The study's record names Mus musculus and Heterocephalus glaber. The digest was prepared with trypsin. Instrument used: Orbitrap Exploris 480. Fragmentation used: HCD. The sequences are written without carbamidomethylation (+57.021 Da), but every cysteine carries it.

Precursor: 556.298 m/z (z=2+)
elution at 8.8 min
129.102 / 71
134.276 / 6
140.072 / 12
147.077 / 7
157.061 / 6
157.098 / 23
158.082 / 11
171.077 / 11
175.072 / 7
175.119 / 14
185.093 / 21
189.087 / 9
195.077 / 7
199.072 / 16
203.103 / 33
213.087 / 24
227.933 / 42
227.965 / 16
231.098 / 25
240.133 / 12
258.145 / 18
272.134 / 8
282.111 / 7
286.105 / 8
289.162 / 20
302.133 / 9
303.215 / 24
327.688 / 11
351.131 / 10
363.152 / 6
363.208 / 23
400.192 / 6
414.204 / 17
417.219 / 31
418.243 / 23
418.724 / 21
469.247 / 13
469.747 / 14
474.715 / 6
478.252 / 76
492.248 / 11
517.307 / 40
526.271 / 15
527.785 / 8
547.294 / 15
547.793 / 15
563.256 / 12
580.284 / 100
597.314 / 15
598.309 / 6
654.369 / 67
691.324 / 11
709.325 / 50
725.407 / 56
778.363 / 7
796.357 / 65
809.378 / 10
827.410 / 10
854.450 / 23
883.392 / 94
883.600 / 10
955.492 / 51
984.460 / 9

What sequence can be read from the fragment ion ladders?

The neutral mass is 1110.581 Da for the 2+ precursor at m/z 556.298.

y ladder from the C-terminus, baseline water + proton = 19.018:
y2 303.215: +284.197 = a gap consistent with K + R
y3 418.243: +115.028 = D
y4 517.307: +99.064 = V
y5 654.369: +137.062 = H
y6 725.407: +71.038 = A
y7 854.450: +129.043 = E
y8 955.492: +101.042 = T
Final y -> MH+: 156.10 = a gap consistent with R, or G + V

In the b series, reading runs from the N-terminus and begins at a proton (1.007):
b(n) 157.098: +156.091 = a gap consistent with R, or G + V
b(n) 258.145: +101.047 = T
b(n) 809.378: +551.233 = residues not identified by this step
Difference between MH+ less water and the last b ion: 284.20 = a gap consistent with K + R

These singly charged ions give only part of the sequence: {156.091}TEAHVD{284.197}.

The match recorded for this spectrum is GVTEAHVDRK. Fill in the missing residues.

- GV: calculated 156.090, observed 156.091
- RK: calculated 284.196, observed 284.197
Whole peptide: calculated 1110.578 Da, measured 1110.581.

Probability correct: 99%
Assignments: 129.102 (a2) | 157.098 (b2) | 240.133 (b3-H2O) | 258.145 (b3) | 272.134 (internal DR) | 302.133 (internal TEA) | 303.215 (y2) | 327.688 (y5²⁺) | 363.208 (y6²⁺) | 418.243 (y3) | 418.724 (y7-H2O²⁺) | 469.247 (y8-H2O²⁺) | 469.747 (y8-H2O²⁺ M+1) | 478.252 (y8²⁺) | 517.307 (y4) | 527.785 (y9²⁺) | 547.294 (p-H2O²⁺) | 547.793 (p-H2O²⁺ M+1) | 654.369 (y5) | 725.407 (y6) | 809.378 (b8) | 854.450 (y7) | 955.492 (y8)
Looks chimeric with: ETSSEYQNR, charge 2, m/z 557.24; its peaks: 175.119 (y1) | 231.098 (b2) | 289.162 (y2) | 417.219 (y3) | 580.284 (y4) | 709.325 (y5) | 796.357 (y6) | 883.392 (y7)